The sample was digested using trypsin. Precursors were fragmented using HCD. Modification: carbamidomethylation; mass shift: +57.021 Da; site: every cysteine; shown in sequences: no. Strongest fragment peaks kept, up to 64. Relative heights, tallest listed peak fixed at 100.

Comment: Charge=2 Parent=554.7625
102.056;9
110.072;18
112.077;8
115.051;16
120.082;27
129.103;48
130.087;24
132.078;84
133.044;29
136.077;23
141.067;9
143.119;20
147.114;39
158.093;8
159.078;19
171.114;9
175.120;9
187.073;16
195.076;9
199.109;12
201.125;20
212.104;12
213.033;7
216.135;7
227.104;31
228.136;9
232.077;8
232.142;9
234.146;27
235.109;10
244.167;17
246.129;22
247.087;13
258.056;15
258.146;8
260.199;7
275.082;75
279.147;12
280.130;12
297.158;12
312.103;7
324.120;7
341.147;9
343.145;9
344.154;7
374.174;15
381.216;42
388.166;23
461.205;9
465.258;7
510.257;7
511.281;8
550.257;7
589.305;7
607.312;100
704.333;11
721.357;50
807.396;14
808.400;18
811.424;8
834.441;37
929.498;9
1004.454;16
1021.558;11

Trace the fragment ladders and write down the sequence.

The 2+ precursor at m/z 554.7625 corresponds to a neutral mass of 1107.510 Da.

y series (read from the C-terminus; start 19.018, water plus a proton):
y1 147.114: +128.096 = K
y2 234.146: +87.032 = S
y3 381.216: +147.070 = F
y4 510.257: +129.041 = maybe E
y5 607.312: +97.055 = P
y6 721.357: +114.045 = N
y7 834.441: +113.084 = L/I
Mass difference, last y ion to MH+: 274.08 = a gap consistent with C(+57.02) + N

Here is the b series, read from the N-terminus and starting from a proton (1.007):
b2 275.082: +274.075 = a gap consistent with C(+57.02) + N
b3 388.166: +113.084 = L/I

These steps get as far as [gap 274.075]LNP[gap 129.041]FSK, leaving the gaps open. L is written for L/I.

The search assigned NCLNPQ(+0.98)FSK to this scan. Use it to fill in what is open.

The gap of 274.075 is NC(+57.02), calculated 274.074.
The gap of 129.041 is Q(+0.98), calculated 129.043.
Total: 1107.502 Da calculated, 1107.510 Da from the precursor.

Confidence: 99%
Peak identities: immonium F at 120.082 | y1-H2O at 129.103 | y1-NH3 at 130.087 | immonium C(cam) at 133.044 | y1 at 147.114 | int PQ(+0.98)-CO at 199.109 | int NP at 212.104 | y2-H2O at 216.135 | int PQ(+0.98) at 227.104 | int LN at 228.136 | y2 at 234.146 | int FS at 235.109 | a2 at 247.087 | b2-NH3 at 258.056 | b2 at 275.082 | int NPQ(+0.98) at 341.147 | int PQ(+0.98)F at 374.174 | y3 at 381.216 | b3 at 388.166 | int PQ(+0.98)FS at 461.205 | y4 at 510.257 | y5-H2O at 589.305 | y5 at 607.312 | y6-NH3 at 704.333 | y6 at 721.357 | y7 at 834.441